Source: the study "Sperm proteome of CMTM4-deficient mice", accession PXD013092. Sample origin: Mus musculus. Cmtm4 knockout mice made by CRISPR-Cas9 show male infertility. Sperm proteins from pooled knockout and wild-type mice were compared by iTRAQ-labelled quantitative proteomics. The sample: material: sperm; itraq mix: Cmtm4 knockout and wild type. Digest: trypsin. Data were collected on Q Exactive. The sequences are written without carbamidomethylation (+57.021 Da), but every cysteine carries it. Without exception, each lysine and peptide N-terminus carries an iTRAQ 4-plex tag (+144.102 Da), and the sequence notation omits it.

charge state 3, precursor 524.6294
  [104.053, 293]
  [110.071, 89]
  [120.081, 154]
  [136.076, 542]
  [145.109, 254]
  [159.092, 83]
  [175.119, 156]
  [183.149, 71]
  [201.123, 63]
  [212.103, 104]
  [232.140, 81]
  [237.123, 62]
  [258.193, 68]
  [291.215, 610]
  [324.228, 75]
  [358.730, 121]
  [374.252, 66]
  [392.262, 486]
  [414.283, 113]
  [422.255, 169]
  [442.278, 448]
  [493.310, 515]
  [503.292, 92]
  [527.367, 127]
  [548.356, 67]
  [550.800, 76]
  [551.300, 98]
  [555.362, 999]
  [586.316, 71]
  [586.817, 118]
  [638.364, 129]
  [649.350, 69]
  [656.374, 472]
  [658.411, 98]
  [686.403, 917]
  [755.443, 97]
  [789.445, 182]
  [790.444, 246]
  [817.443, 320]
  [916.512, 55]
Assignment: SPILMMVYTTK (high, 99%)
Chemical formula: C66[13C]6H122N14[15N]2O18S2 | Precursor mass error: -2.7 ppm | Share of listed intensity explained: 78% | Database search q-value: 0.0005 | Protein: Beta-galactosidase (Gm1110, Q0Q237) | Residues: 271-281 | Protein's organism: Mus musculus | Neutral mass: 1570.866 Da | Order not fixed by the main ion series: P2-I3
Matched peaks: 291.215 -> y1 +K; 392.262 -> y2 +T; 493.310 -> y3 +T; 656.374 -> y4 +Y; 755.443 -> y5 +V; 232.140 -> b1 +S; 442.278 -> b3 +PI; 555.362 -> b4 +L; 686.403 -> b5 +M; 817.443 -> b6 +M; 916.512 -> b7 +V; 374.252 -> y2-H2O; 638.364 -> y4-H2O; 414.283 -> a3; 527.367 -> a4; 658.411 -> a5; 789.445 -> a6; 324.228 -> internal PIL; 104.053 -> imm(M); 136.076 -> imm(Y); 145.109 -> intact tag